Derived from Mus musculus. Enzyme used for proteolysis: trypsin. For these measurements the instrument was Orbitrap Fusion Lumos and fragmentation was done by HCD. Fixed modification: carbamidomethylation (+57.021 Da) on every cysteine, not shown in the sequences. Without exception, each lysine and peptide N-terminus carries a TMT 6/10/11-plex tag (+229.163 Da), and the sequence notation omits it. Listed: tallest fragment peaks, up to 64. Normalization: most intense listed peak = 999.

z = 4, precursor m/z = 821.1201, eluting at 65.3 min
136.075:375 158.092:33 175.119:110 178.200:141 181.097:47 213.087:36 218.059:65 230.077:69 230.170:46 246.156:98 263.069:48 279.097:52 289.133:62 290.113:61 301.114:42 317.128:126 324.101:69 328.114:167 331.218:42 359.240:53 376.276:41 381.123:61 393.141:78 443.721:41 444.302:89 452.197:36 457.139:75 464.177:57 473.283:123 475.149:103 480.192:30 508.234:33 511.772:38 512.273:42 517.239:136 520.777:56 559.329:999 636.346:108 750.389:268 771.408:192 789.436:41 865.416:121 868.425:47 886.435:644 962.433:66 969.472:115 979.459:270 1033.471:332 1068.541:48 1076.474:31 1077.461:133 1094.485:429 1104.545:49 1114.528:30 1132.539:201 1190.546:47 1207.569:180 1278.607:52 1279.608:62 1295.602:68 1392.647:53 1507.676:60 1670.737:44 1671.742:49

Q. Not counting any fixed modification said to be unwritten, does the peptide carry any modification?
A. Yes, this peptide carries oxidation on M7.

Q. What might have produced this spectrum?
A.
1) TLDPDDM(ox)VYCGVYDNALDNDNYNLAR (99%)

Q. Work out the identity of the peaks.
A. 136.08 = Imm-Y, 158.09 = y1-NH3, 175.12 = y1, 213.09 = int. DP, 218.06 = int. CG, 230.08 = int. DN, 230.17 = whole tag, 246.16 = y2, 263.07 = int. DM(ox), 279.10 = int. YD, 301.11 = int. DNA, 317.13 = int. CGV, 324.10 = int. YC, 328.11 = int. DPD, 331.22 = b1, 359.24 = y3, 381.12 = int. YCG, 393.14 = int. YDN, 444.30 = b2, 464.18 = int. YDNA, 473.28 = y4, 475.15 = int. PDDM(ox), 480.19 = int. VYCG, 559.33 = b3, 636.35 = y5, 750.39 = y6, 771.41 = b5, 865.42 = y7, 868.43 = b6-H2O, 886.44 = b6, 962.43 = y8-NH3, 969.47 = b7-CH4SO, 979.46 = y8, 1033.47 = b7, 1068.54 = b8-CH4SO, 1076.47 = y9-H2O, 1077.46 = y9-NH3, 1094.49 = y9, 1104.55 = a8, 1114.53 = b8-H2O, 1132.54 = b8, 1190.55 = y10-NH3, 1207.57 = y10, 1278.61 = y11, 1279.61 = y11 M+1, 1295.60 = b9, 1392.65 = y12, 1507.68 = y13, 1670.74 = y14, 1671.74 = y14 M+1

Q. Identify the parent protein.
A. Glycogen debranching enzyme (Agl, F8VPN4), residues 1416 to 1441.